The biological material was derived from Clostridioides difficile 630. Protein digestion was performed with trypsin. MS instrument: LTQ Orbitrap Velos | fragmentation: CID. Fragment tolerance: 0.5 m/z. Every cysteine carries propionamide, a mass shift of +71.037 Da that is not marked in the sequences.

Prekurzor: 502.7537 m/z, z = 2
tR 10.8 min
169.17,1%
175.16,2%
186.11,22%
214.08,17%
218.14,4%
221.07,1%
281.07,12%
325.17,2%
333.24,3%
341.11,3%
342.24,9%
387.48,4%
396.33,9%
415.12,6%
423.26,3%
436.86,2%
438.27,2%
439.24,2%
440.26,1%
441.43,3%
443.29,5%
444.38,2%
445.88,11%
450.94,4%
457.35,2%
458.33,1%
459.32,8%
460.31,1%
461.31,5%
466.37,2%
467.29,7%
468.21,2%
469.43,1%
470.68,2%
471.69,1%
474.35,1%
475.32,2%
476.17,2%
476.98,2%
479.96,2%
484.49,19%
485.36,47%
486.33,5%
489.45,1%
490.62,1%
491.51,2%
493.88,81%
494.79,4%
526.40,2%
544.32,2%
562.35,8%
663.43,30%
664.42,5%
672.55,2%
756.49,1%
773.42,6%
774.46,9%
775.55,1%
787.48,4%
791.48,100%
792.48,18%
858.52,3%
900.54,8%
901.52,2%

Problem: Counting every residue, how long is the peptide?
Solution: 9 residues long.

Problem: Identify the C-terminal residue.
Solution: K = lysine.

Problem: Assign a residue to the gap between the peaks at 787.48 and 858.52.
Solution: Delta = 71.04; match: alanine (A) (residue mass 71.04).

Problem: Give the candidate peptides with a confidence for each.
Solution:
  NVQTTQDAK, almost certain

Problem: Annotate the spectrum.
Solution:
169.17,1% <?>
175.16,2% <?>
186.11,22% <a2+>
214.08,17% <b2+>
218.14,4% <y2+>
221.07,1% <?>
281.07,12% <?>
325.17,2% <?>
333.24,3% <y3+>
341.11,3% <?>
342.24,9% <b3+>
387.48,4% <?>
396.33,9% <y7++>
415.12,6% <?>
423.26,3% <?>
436.86,2% <?>
438.27,2% <?>
439.24,2% <?>
440.26,1% <?>
441.43,3% <?>
443.29,5% <?>
444.38,2% <?>
445.88,11% <y8++>
450.94,4% <?>
457.35,2% <?>
458.33,1% <?>
459.32,8% <?>
460.31,1% <?>
461.31,5% <y4+>
466.37,2% <?>
467.29,7% <?>
468.21,2% <?>
469.43,1% <?>
470.68,2% <?>
471.69,1% <?>
474.35,1% <?>
475.32,2% <?>
476.17,2% <?>
476.98,2% <?>
479.96,2% <?>
484.49,19% <?>
485.36,47% <?>
486.33,5% <?>
489.45,1% <?>
490.62,1% <?>
491.51,2% <?>
493.88,81% <parent-H2O++>
494.79,4% <?>
526.40,2% <b5-H2O+>
544.32,2% <?>
562.35,8% <y5+>
663.43,30% <y6+>
664.42,5% <y6+ M+1>
672.55,2% <?>
756.49,1% <?>
773.42,6% <y7-H2O+>
774.46,9% <y7-NH3+>
775.55,1% <y7-NH3+ M+1>
787.48,4% <b7+>
791.48,100% <y7+>
792.48,18% <y7+ M+1>
858.52,3% <b8+>
900.54,8% <?>
901.52,2% <?>